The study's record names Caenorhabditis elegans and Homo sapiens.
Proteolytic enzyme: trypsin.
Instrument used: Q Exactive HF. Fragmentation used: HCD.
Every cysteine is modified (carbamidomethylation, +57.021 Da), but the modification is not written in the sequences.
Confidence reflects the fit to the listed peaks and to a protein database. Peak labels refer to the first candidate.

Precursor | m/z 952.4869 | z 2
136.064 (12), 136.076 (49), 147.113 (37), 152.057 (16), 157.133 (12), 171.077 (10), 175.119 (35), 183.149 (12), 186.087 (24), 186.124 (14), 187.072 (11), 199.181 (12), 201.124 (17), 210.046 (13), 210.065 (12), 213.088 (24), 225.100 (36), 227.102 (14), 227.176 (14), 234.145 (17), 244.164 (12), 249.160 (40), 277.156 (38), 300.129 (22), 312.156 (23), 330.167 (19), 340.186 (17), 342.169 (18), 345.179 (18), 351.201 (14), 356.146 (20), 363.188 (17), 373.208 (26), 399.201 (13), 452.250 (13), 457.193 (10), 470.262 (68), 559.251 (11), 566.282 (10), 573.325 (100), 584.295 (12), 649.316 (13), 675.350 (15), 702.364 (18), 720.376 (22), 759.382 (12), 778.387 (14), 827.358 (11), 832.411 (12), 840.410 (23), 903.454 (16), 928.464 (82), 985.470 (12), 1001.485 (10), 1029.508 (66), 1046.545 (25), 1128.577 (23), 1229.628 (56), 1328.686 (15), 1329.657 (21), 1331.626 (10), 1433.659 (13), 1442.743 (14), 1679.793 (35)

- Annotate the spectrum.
  147.113 is y1, 234.145 is y2, 363.188 is y3, 573.325 is y5, 702.364 is y6, 928.464 is y8, 1029.508 is y9, 1128.577 is y10, 1229.628 is y11, 1328.686 is y12, 1442.743 is y13, 277.156 is b2, 675.350 is b6, 345.179 is y3-H2O, 559.251 is b5-NH3, 249.160 is a2, 186.087 is internal-GQ, 201.124 is internal-VT, 227.102 is internal-PE, 300.129 is internal-GQN, 312.156 is internal-IES-H2O, 330.167 is internal-IES, 340.186 is internal-EPI, 356.146 is internal-PEE, 399.201 is internal-GQNV, 457.193 is internal-TPEE, 566.282 is internal-PEEPI, 136.076 is Y immonium

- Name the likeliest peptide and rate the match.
  YLGQNVTVTPEEPIESK (almost certain)

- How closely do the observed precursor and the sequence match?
  We calculate m/z 952.4860, so the error is +0.9 ppm.